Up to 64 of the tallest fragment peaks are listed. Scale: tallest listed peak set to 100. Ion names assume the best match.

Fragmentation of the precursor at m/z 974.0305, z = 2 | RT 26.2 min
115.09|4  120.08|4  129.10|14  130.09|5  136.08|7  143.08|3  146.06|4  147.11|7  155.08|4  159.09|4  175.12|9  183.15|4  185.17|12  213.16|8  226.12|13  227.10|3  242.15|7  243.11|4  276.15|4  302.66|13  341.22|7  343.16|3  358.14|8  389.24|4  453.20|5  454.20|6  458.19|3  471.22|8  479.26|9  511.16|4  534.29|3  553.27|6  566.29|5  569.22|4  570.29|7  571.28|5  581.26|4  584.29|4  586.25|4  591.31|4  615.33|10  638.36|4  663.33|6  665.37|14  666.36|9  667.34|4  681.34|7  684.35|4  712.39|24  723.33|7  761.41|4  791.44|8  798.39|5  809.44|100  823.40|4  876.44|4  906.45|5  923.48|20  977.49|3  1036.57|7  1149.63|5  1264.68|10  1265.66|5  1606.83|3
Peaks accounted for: 147.11 [y(1) +K], 276.15 [y(2) +E], 389.24 [y(3) +L], 615.33 [y(5) +PE], 712.39 [y(6) +P], 809.44 [y(7) +P], 923.48 [y(8) +N], 1036.57 [y(9) +L], 1264.68 [y(11) +DL], 1606.83 [y(14) +NDI], 213.16 [b(2) +VL], 341.22 [b(3) +Q], 570.29 [b(5) +ND], 798.39 [b(7) +ID], 129.10 [y(1)-H2O], 130.09 [y(1)-NH3], 791.44 [y(7)-H2O], 906.45 [y(8)-NH3], 553.27 [b(5)-NH3], 665.37 [b(6)-H2O], 185.17 [a(2)], 227.10 [int. PE], 242.15 [int. LQ], 243.11 [int. QN], 343.16 [int. NDI], 358.14 [int. QND], 458.19 [int. NDID], 471.22 [int. LQND], 534.29 [int. PPPEL], 663.33 [int. PPPELE]
Putative peptide: VLQNDIDLLNPPPELEK [99%]
Modifications: none
Formula: C87H143N21O29
Monoisotopic mass: 1946.0361 Da
Explained intensity: 64%
Cleavages seen: 13 of 16
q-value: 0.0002
Source protein: 40S ribosomal protein S27 (LOC100839931, I1I9P8)
Residues: 2-18
Organism: Brachypodium distachyon
Order not fixed by the main ion series: V1-L2, N4-D5, P13-E14

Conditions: Species of origin: Brachypodium distachyon. Experimental condition: material: leaf; health: healthy; extract: co-immunoprecipitation eluate, in-gel trypsin digest. Proteins were subjected to digestion with trypsin. Instrument: Q Exactive HF (fragmentation by HCD).